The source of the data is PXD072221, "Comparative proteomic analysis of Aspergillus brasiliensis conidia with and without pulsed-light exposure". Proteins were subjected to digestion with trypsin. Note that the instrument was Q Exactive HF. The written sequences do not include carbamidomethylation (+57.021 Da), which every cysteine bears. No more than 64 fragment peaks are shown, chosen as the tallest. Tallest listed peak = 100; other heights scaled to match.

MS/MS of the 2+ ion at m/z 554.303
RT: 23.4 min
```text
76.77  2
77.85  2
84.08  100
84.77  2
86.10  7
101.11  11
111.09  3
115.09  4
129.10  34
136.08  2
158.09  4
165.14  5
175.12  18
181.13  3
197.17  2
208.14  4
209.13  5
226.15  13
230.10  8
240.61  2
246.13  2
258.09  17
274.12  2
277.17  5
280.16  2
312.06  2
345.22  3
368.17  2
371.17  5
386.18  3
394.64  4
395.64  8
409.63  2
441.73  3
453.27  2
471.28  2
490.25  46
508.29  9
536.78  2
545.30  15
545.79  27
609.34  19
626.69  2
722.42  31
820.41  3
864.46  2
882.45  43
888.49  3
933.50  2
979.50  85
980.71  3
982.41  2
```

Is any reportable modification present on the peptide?
No, none to report.

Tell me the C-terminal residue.
It is arginine (R).

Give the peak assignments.
175.12 is y1; 345.22 is y3; 508.29 is y4; 609.34 is y5; 722.42 is y6; 882.45 is y7; 441.73 is y7^2; 979.50 is y8; 490.25 is y8^2; 226.15 is b2; 386.18 is b3; 158.09 is y1-NH3; 208.14 is b2-H2O; 209.13 is b2-NH3; 368.17 is b3-H2O; 101.11 is a1; 545.30 is precursor-H2O^2; 545.79 is precursor-NH3^2; 230.10 is int(PC-CO); 258.09 is int(PC); 371.17 is int(PCL); 84.08 is Imm-K-NH3; 86.10 is Imm-L/I; 136.08 is Imm-Y

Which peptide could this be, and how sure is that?
KPCLTYGLR (99%)

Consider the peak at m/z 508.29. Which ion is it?
The peak at m/z 508.29 is the ion y4, which here means the last 4 residues (YGLR), charge 1+.

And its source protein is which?
Peptidase M20 dimerisation domain-containing protein (ASPBRDRAFT_37634, A0A1L9V3I0), residues 203 to 211.